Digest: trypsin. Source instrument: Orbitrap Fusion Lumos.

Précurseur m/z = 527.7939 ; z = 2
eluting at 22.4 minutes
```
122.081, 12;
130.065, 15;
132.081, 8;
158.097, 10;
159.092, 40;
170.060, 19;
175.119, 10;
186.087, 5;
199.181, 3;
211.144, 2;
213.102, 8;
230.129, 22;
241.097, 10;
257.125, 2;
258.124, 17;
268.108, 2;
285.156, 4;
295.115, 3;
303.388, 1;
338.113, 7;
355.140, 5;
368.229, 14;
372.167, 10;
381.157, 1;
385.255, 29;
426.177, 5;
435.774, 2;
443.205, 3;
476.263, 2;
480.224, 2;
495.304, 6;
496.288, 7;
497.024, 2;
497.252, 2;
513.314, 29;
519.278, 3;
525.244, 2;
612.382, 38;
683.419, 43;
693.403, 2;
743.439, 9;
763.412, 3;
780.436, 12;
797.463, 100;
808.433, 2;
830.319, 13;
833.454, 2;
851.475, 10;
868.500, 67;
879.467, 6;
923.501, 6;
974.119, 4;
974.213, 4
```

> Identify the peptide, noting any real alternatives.
WANAVQPIR (99%)

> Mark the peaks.
y7 at 797.463, y8 at 868.500, y6 at 683.419, imm. W at 159.092, y5 at 612.382, y3 at 385.255, y4 at 513.314, a2 at 230.129, b2 at 258.124, y3-NH3 at 368.229, y7-NH3 at 780.436, y1 at 175.119, y8-NH3 at 851.475, b3 at 372.167, y4-NH3 at 496.288, y4-H2O at 495.304, b3-NH3 at 355.140, b4-NH3 at 426.177, int(AN) at 186.087, int(NAV) at 285.156, b4 at 443.205, parent-NH3^2 at 519.278, b5-NH3 at 525.244, int(ANA) at 257.125, int(PI) at 211.144

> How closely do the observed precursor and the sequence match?
A theoretical m/z of 527.7933 puts the error at +1.2 ppm.